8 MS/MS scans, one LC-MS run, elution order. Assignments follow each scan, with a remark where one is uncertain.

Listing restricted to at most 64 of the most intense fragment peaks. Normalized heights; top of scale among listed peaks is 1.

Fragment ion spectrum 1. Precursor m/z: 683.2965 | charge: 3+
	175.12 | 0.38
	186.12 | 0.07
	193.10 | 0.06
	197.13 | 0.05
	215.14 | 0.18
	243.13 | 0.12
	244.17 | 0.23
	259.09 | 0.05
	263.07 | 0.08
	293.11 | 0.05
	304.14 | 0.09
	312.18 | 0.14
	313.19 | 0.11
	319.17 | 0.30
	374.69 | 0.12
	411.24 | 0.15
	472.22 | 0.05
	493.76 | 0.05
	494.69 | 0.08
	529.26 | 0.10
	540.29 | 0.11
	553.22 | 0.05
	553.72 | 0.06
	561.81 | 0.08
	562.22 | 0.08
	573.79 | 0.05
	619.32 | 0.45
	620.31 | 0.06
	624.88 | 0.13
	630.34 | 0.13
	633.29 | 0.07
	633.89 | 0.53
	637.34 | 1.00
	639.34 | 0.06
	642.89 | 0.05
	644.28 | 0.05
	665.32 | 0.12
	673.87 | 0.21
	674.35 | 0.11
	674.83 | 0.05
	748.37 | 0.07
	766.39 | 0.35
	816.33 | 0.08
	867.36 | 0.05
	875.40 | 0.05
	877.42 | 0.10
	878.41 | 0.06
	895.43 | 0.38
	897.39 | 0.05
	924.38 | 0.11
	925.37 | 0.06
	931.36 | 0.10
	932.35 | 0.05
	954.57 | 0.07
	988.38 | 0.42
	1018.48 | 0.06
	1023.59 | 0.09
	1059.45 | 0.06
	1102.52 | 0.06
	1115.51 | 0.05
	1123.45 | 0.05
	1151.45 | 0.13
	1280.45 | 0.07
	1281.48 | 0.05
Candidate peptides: {"M[Oxidation]RPQN[Deamidated]GDDGYEEPEVHR selected as M+2": "90%"}
Bond coverage: 13 of 16
Peak assignments:
175.12	y1
259.09	internal EE
293.11	internal YE
304.14	b2
312.18	y2
319.17	y5++
374.69	y6-H2O++
411.24	y3
494.69	b9++
529.26	b4
540.29	y4
620.31	y5-NH3
637.34	y5
644.28	b5
748.37	y6-H2O
766.39	y6
816.33	b7
867.36	b8-CH4SO
877.42	y7-H2O
878.41	y7-NH3
895.43	y7
924.38	b9-CH4SO
931.36	b8
988.38	b9
1115.51	y9
1123.45	a10
1151.45	b10

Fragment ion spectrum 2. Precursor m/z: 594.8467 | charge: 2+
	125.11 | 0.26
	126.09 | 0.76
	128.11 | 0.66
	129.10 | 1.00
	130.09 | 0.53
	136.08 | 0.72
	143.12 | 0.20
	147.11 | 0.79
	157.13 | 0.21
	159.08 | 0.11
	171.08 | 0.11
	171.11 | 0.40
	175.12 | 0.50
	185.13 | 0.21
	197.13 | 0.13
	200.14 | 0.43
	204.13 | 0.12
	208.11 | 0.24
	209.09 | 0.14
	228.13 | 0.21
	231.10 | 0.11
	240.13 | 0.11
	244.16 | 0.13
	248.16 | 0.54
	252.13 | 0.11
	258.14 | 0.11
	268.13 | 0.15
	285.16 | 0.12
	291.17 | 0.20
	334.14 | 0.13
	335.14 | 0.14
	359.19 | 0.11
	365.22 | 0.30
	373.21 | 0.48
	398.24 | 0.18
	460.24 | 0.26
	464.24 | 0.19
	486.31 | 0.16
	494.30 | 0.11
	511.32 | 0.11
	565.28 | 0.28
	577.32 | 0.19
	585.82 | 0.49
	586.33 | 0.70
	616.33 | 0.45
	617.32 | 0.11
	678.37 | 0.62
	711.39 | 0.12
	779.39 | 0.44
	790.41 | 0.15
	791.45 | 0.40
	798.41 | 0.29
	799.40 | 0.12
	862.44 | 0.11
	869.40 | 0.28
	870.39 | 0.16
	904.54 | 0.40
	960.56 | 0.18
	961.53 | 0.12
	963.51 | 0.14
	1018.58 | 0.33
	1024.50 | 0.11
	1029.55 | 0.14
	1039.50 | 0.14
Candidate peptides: {"[Acetyl]-KNLILTSETK": "90%"}
Error: +2.3 ppm; Bond coverage: 8 of 9
Peak assignments:
129.10	y1-H2O
130.09	y1-NH3
143.12	a1
147.11	y1
171.11	b1
248.16	y2
268.13	b2-NH3
285.16	b2
359.19	y3-H2O
398.24	b3
464.24	y4
494.30	b4-NH3
511.32	b4
565.28	y5
586.33	precursor-NH3++
678.37	y6
791.45	y7
904.54	y8
1018.58	y9

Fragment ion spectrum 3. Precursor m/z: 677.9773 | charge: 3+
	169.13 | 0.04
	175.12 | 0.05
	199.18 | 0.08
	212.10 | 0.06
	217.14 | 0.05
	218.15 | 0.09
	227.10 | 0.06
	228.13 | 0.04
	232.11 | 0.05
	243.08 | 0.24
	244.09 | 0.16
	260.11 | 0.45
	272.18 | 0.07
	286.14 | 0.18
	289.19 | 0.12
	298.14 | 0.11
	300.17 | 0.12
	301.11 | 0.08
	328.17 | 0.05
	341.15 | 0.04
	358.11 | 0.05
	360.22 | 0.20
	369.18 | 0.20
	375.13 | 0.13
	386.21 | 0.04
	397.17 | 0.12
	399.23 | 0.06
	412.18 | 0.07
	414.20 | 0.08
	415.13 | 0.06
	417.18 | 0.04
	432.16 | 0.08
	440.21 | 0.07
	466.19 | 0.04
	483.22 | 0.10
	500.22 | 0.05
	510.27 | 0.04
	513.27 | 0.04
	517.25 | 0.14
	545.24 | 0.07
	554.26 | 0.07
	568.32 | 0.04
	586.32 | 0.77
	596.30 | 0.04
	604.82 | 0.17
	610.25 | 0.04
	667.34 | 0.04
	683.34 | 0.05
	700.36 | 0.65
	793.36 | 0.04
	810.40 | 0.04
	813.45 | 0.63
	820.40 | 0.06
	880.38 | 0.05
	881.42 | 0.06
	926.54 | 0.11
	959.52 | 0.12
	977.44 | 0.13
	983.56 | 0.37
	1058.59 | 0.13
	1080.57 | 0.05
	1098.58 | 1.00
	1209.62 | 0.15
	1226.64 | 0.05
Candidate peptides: {"ETGHNAPLYAPSTDSEWR selected as M+1": "40%"}
Peak assignments:
175.12	y1
397.17	y6++
483.22	b9-H2O++
610.25	b6
793.36	y6
820.40	b8
880.38	y7
977.44	y8

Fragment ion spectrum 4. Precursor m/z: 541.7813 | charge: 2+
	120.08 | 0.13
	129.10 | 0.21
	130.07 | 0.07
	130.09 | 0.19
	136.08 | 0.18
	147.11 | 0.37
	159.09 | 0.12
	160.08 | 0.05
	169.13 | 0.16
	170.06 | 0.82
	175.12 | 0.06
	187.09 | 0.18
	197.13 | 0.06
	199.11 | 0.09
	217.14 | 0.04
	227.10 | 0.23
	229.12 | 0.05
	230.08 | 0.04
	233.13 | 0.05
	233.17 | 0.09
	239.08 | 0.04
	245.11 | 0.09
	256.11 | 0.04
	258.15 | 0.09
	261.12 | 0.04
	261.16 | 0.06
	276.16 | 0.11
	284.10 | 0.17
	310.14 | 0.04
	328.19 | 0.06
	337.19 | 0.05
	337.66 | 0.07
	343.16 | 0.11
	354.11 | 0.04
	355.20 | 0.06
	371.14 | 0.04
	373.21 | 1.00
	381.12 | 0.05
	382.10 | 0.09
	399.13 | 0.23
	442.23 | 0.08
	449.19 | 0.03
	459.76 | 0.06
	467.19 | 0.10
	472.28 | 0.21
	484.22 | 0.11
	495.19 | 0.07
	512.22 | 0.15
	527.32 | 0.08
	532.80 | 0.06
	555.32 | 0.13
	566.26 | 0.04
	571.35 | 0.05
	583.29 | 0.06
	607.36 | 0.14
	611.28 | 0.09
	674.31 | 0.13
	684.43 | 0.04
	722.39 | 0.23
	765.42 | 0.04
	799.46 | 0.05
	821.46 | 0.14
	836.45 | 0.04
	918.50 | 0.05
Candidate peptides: {"WN[Ammonia-loss]DLVVPEK": "75%"}
Peak assignments:
129.10	y1-H2O
130.09	y1-NH3
147.11	y1
159.09	imm W
169.13	internal VP-CO
197.13	internal VP
199.11	internal PE-CO
227.10	internal PE
229.12	internal DL
256.11	a2
258.15	y2-H2O
276.16	y2
284.10	b2
328.19	internal DLV
355.20	y3-H2O
371.14	a3
373.21	y3
381.12	b3-H2O
382.10	b3-NH3
399.13	b3
472.28	y4
484.22	a4
495.19	b4-NH3
512.22	b4
571.35	y5
583.29	a5
611.28	b5
684.43	y6
799.46	y7

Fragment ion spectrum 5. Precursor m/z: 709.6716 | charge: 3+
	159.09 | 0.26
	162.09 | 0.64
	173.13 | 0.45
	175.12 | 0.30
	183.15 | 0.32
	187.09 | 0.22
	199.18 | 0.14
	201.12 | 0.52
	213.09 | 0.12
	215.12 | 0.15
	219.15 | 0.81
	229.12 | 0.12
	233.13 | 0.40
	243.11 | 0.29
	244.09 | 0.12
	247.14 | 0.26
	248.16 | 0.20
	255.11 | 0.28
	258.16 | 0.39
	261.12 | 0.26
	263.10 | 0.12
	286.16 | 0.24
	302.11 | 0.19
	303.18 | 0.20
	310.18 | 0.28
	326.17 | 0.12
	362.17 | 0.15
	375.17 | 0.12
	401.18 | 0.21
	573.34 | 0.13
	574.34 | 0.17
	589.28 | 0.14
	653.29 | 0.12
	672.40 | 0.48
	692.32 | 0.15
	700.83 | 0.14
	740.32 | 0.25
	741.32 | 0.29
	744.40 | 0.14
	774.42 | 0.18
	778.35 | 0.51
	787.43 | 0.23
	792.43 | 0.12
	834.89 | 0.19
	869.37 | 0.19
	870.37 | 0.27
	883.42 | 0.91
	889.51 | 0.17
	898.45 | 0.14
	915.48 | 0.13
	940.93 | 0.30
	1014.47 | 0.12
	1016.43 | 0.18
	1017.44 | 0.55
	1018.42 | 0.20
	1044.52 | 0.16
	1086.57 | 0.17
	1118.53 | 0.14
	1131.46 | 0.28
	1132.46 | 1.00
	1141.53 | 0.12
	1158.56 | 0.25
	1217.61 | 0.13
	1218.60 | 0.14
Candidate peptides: {"VFDPIGDEDREDITSQYK": "90%"}
Error: +5.9 ppm; Bond coverage: 7 of 17; Termini: one end was not made by the enzyme
Peak assignments:
219.15	a2
247.14	b2
310.18	y2
326.17	internal DPI
362.17	b3
589.28	y15+++
692.32	y11++
741.32	y12-NH3++
778.35	y13++
834.89	y14++
883.42	y15++
940.93	y16++
1014.47	y17++

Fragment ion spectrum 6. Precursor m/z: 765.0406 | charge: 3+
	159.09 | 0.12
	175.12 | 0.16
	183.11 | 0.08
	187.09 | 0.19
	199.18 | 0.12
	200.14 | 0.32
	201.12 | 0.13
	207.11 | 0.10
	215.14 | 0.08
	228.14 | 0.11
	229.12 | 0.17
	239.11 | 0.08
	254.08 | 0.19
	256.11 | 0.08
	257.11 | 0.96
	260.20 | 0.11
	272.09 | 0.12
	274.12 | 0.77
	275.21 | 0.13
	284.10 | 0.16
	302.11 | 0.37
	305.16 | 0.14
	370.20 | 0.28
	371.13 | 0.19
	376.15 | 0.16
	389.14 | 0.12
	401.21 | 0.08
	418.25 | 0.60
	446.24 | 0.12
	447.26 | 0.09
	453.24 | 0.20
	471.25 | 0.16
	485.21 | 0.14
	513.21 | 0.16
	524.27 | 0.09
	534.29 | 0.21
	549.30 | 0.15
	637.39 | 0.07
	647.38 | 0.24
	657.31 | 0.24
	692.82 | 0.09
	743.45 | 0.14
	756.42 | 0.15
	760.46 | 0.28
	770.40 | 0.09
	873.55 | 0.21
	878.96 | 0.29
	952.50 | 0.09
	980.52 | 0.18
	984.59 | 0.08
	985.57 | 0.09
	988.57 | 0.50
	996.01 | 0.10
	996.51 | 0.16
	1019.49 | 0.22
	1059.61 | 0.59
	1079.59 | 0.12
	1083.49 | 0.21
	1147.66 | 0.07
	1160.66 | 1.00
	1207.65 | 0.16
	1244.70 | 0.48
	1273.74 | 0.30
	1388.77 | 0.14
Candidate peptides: {"DWSFPYDHPYGALGGQQLLK selected as M+1": "90%"}
Bond coverage: 8 of 19
Peak assignments:
159.09	imm W
228.14	internal LGG
260.20	y2
274.12	a2
284.10	b2-H2O
302.11	b2
371.13	b3-H2O
376.15	internal PYD
389.14	b3
513.21	internal PYDH
743.45	y7
878.96	y16++
952.50	y17++
984.59	y10
996.01	y18++
996.51	y18++ 13C
1147.66	y11
1244.70	y12

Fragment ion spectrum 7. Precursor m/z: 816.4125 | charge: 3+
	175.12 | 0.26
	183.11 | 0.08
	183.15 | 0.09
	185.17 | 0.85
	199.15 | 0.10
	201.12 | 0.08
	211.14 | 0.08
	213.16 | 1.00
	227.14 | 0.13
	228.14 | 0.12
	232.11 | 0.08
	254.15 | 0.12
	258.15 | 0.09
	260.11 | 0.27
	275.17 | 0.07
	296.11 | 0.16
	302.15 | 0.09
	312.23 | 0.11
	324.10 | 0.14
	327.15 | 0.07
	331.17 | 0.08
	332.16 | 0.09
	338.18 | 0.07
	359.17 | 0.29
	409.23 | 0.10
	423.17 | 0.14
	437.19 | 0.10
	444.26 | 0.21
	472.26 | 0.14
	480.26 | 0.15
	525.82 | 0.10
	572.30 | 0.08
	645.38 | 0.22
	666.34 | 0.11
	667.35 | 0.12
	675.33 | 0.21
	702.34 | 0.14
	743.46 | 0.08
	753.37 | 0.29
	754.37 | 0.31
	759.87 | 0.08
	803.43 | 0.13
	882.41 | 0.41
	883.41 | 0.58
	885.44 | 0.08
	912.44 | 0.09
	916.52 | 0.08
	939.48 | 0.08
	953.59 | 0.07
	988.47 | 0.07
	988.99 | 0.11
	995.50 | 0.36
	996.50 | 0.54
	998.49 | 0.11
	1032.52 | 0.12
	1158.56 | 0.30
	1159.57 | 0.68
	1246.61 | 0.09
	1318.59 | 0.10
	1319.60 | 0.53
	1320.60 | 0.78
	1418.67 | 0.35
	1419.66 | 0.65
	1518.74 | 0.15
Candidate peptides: {"PGFGIGTWLGTNSNELKGDEVQK": "90%"}
Error: +1.2 ppm; Bond coverage: 9 of 22; Termini: one end was not made by the enzyme
Peak assignments:
258.15	y2-NH3
275.17	y2
302.15	b3
359.17	b4
444.26	a5
472.26	b5
675.33	y6
759.87	y14++
803.43	y7
916.52	y8
988.47	y18++
1246.61	y11
1518.74	y14

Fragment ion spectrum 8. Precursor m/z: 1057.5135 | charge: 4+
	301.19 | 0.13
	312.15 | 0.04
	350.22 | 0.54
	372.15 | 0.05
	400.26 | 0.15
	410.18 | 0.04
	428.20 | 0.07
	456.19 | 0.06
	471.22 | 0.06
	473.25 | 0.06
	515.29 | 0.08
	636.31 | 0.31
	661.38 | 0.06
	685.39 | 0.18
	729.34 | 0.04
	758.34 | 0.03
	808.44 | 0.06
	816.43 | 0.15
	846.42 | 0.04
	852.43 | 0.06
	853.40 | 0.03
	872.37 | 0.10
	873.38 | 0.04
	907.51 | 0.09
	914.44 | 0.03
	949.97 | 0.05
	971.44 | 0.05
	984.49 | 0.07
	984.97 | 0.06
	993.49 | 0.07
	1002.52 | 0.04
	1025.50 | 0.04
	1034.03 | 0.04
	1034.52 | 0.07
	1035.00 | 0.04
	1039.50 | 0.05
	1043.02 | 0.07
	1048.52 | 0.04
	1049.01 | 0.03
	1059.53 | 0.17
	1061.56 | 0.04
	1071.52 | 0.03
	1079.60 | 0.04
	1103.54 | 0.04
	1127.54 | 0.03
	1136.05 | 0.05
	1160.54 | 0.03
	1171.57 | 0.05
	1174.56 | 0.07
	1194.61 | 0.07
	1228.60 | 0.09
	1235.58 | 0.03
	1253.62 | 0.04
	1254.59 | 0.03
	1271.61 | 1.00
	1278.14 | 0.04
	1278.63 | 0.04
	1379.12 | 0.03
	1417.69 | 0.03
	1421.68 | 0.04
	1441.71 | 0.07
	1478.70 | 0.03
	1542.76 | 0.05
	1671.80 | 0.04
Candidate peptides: {"VHLPVDFVTADKFDENASVGEANVETGIPDGWMGLDVGPK selected as M+1": "75%", "VHLPVDFVTADKFDENASVGEAN[Deamidated]VETGIPDGWMGLDVGPK": "25%"}
The 1 Da shift has two readings: isotope or deamidation.
Peak assignments (best match):
301.19	y3
312.15	internal PVD
350.22	b3
372.15	internal GEAN
400.26	y4
515.29	y5
636.31	y12++
661.38	b6
685.39	y7
808.44	b7
816.43	y8
852.43	b24+++
907.51	b8
914.44	b16++
949.97	b17++
984.49	y9-H2O
984.97	b18-NH3++
993.49	b18++
1002.52	y9
1034.03	b19-H2O++
1034.52	b19-NH3++
1043.02	b19++
1059.53	y10
1071.52	b20++
1079.60	b10
1127.54	b21-NH3++
1136.05	b21++
1171.57	b22++
1174.56	y11
1194.61	b11
1228.60	b23++
1253.62	y12-H2O
1254.59	y12-NH3
1271.61	y12
1278.14	b24++
1379.12	y27++
1421.68	b27++
1441.71	y14
1542.76	y15
1671.80	y16

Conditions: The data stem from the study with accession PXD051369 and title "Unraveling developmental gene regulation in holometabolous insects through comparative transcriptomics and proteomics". Organism: Bombyx mori. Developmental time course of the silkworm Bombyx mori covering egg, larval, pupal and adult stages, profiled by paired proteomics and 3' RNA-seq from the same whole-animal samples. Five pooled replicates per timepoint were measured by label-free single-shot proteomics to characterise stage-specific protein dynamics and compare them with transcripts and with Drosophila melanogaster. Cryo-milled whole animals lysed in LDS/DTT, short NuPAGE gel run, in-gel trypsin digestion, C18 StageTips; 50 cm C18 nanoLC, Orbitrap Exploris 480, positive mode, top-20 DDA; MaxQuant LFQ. Sample details: material: whole animal; time: pupa, day 3 post-pupation; stage: pupa. enzyme=trypsin. Mass spectrometer: Orbitrap Exploris 480. Fragmentation method: HCD.